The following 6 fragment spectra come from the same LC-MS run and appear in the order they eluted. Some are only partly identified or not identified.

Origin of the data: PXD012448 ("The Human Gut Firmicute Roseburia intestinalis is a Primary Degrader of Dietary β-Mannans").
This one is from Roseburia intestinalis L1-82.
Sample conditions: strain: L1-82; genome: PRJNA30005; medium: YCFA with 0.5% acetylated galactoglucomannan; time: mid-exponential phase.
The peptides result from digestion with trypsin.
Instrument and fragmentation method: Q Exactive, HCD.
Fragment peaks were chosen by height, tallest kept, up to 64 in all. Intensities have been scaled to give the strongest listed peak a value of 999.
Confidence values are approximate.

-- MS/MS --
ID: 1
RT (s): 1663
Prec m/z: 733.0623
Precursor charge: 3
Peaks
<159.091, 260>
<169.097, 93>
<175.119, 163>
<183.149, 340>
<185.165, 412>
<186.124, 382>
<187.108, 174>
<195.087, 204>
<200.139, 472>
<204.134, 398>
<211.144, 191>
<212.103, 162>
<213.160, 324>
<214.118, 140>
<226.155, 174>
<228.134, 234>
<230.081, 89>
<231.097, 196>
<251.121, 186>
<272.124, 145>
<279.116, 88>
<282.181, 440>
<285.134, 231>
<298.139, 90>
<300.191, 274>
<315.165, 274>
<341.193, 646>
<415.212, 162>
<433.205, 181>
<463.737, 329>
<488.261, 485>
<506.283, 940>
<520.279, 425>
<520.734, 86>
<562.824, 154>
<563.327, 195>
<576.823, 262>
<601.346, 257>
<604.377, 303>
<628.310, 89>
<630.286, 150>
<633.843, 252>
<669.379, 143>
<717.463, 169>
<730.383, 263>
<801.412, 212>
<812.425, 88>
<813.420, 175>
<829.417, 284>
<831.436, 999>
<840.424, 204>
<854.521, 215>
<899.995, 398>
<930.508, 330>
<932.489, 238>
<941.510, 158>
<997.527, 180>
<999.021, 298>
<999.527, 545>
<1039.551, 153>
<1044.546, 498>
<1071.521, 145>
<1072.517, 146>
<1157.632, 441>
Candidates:
1. AKDTERQPILNVTEIFHGK with an M+1 precursor (99%)
Explained intensity: 59%
Protein's organism: Roseburia intestinalis
Marked peaks: 183.149 int. PI-CO | 186.124 y2-H2O | 187.108 y2-NH3 | 195.087 int. HG | 200.139 b2 | 204.134 y2 | 211.144 int. PI | 214.118 int. NV | 228.134 int. LN | 231.097 int. TE | 285.134 int. FH | 298.139 b3-NH3 | 315.165 b3 | 341.193 y3 | 415.212 b7^2 | 463.737 b8^2 | 488.261 y4 | 520.279 b9^2 | 576.823 b10^2 | 601.346 y5 | 633.843 b11^2 | 730.383 y6 | 813.420 y7-H2O | 829.417 b7 | 831.436 y7 | 930.508 y8 | 941.510 y16^2 | 999.021 y17^2 | 999.527 y17^2 13C | 1039.551 b9 | 1044.546 y9 | 1157.632 y10

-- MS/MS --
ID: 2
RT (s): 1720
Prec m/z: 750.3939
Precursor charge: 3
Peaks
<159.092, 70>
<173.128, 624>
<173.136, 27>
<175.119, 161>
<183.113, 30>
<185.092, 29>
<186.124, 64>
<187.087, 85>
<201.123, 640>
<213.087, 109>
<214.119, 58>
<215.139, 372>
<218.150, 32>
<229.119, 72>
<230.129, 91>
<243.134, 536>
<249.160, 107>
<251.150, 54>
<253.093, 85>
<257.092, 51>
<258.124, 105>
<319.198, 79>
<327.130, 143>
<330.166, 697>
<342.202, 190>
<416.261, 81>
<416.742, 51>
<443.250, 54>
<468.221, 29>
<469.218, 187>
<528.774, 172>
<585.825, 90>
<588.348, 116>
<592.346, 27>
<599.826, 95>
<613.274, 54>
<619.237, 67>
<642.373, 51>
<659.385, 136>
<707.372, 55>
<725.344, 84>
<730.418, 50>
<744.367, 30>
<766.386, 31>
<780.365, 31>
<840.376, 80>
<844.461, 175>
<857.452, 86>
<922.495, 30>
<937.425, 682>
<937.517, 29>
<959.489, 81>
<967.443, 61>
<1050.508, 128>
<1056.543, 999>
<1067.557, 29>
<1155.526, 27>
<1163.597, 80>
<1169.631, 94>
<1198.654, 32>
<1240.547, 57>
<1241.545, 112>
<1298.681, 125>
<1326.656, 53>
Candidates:
1. IEVIHDSKYLLPDNYETAK with an M+1 precursor (99%)
Explained intensity: 41%
Protein's organism: Roseburia intestinalis
Marked peaks: 201.123 y2-NH3 | 215.139 a2 | 218.150 y2 | 243.134 b2 | 319.198 y3 | 327.130 int. PDN | 342.202 b3 | 468.221 int. HDSK | 469.218 y8^2 | 592.346 b5 | 599.826 b10^2 | 619.237 int. PDNYE | 707.372 b6 | 725.344 y6 | 840.376 y7 | 922.495 b8 | 937.425 y8 | 1050.508 y9 | 1067.557 b9-H2O | 1163.597 y10 | 1198.654 b10 | 1326.656 y11

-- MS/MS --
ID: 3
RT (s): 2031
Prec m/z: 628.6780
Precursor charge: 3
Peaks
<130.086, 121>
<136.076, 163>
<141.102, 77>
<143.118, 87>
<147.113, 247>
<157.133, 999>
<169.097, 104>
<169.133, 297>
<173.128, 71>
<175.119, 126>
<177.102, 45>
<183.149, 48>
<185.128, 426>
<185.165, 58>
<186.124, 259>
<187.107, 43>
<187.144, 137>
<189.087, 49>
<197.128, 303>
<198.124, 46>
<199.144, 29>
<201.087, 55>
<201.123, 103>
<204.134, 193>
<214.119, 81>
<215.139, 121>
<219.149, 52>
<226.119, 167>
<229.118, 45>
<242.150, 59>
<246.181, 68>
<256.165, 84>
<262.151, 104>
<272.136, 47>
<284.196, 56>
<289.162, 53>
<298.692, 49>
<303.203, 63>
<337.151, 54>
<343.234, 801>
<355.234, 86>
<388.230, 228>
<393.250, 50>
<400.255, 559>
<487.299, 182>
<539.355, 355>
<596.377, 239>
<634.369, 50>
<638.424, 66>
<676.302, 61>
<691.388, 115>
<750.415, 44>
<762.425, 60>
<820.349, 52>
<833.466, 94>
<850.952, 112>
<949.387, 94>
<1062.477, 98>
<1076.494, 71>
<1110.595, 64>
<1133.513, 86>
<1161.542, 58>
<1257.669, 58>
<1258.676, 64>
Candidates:
1. AIAEGK(cam)FDDEIVPVPVK (70%)
Marked peaks: 130.086 y1-NH3 | 147.113 y1 | 157.133 a2 | 185.128 b2 | 246.181 y2 | 256.165 b3 | 343.234 y3 | 393.250 int. VPVP | 539.355 y5 | 638.424 y6 | 750.415 y13^2 | 1110.595 y10 | 1133.513 b10 | 1257.669 y11 | 1258.676 y11 13C

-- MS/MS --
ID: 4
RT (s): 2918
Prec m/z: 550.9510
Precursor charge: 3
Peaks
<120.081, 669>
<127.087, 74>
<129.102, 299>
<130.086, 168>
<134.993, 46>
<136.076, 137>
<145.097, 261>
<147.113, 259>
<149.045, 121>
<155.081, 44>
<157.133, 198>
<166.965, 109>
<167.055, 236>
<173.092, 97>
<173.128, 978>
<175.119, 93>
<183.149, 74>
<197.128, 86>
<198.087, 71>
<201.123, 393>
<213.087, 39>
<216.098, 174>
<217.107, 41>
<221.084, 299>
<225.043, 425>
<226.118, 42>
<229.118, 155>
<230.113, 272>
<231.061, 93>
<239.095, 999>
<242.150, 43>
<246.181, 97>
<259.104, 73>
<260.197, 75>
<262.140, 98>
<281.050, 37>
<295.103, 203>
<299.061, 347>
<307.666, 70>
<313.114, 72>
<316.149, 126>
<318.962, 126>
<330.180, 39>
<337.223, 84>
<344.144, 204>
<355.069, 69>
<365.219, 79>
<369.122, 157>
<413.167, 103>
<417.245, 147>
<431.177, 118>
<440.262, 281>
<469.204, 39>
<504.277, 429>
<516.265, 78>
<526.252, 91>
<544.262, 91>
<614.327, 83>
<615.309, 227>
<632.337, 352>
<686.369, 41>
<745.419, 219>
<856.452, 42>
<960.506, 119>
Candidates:
1. SLDDLFSQIQSGNVK (99%)
Explained intensity: 52%
Protein's organism: Roseburia intestinalis
Marked peaks: 120.081 immonium F | 129.102 y1-H2O | 130.086 y1-NH3 | 147.113 y1 | 173.128 a2 | 198.087 int. SQ-H2O | 201.123 b2 | 216.098 int. SQ | 229.118 int. LD | 231.061 int. DD | 242.150 int. QI | 246.181 y2 | 259.104 int. SGN | 307.666 y6-H2O^2 | 316.149 b3 | 344.144 int. LDD | 413.167 b4-H2O | 417.245 y4 | 431.177 b4 | 504.277 y5 | 516.265 a5 | 526.252 b5-H2O | 544.262 b5 | 614.327 y6-H2O | 615.309 y6-NH3 | 632.337 y6 | 745.419 y7 | 856.452 y8-NH3 | 960.506 y9

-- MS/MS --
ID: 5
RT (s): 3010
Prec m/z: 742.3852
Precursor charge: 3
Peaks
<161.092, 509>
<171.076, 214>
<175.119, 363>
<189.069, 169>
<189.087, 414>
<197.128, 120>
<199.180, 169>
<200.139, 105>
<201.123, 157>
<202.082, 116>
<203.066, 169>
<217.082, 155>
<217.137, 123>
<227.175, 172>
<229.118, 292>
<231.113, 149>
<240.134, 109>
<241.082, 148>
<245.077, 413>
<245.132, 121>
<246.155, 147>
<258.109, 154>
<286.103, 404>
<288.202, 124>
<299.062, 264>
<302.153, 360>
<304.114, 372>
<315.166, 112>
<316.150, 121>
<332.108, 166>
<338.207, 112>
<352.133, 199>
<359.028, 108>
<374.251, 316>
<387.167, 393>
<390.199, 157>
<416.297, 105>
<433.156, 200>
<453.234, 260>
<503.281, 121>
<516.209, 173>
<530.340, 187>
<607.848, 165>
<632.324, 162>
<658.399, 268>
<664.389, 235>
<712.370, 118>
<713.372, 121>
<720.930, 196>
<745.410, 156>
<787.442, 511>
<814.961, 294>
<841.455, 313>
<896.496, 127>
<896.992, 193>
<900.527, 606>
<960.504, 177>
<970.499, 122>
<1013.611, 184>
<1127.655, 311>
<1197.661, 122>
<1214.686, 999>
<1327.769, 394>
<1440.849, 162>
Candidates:
1. TSDEYGMLLSNLLEQNKIR with an M+1 precursor (99%)
Explained intensity: 72%
Protein's organism: Roseburia intestinalis
Marked peaks: 161.092 a2 | 171.076 b2-H2O | 175.119 y1 | 189.069 int. GM | 189.087 b2 | 199.180 int. LL-CO | 200.139 y3-NH3^2 | 201.123 int. LS | 202.082 int. SN | 203.066 int. SD | 217.082 int. DE-CO | 217.137 int. ML-CO | 227.175 int. LL | 245.077 int. DE | 245.132 int. ML | 258.109 int. EQ | 286.103 b3-H2O | 288.202 y2 | 302.153 int. GML | 304.114 b3 | 315.166 int. LSN | 332.108 int. SDE | 352.133 int. YGM | 416.297 y3 | 433.156 b4 | 530.340 y4 | 607.848 y10^2 | 658.399 y5 | 664.389 y11^2 | 720.930 y12^2 | 787.442 y6 | 814.961 y14^2 | 896.496 y15^2 | 896.992 y15^2 13C | 900.527 y7 | 1013.611 y8 | 1127.655 y9 | 1197.661 y10-NH3 | 1214.686 y10 | 1327.769 y11 | 1440.849 y12

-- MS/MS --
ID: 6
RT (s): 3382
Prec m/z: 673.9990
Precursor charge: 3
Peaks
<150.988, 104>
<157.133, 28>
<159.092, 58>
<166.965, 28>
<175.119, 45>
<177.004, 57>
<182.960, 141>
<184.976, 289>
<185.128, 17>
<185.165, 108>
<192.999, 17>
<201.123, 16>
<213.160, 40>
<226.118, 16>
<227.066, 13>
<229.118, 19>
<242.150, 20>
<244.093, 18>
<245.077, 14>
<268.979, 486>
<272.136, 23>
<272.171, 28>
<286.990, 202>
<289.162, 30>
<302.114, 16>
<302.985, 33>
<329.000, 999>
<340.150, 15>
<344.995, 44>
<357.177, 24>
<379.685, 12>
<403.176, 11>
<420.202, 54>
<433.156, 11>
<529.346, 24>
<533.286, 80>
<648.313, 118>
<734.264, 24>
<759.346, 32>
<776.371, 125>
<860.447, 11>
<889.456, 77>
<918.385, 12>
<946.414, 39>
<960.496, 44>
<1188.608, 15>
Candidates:
1. VIWDSTEDLALQDIMNR with an M+1 precursor (99%)
Explained intensity: 26%
Protein's organism: Roseburia intestinalis
Marked peaks: 159.092 immonium W | 175.119 y1 | 185.165 a2 | 213.160 b2 | 272.136 y2-NH3 | 289.162 y2 | 357.177 int. LQD | 379.685 y6-H2O^2 | 403.176 y3-NH3 | 420.202 y3 | 433.156 int. DSTE | 533.286 y4 | 648.313 y5 | 759.346 y6-NH3 | 776.371 y6 | 889.456 y7 | 946.414 b8 | 960.496 y8 | 1188.608 y10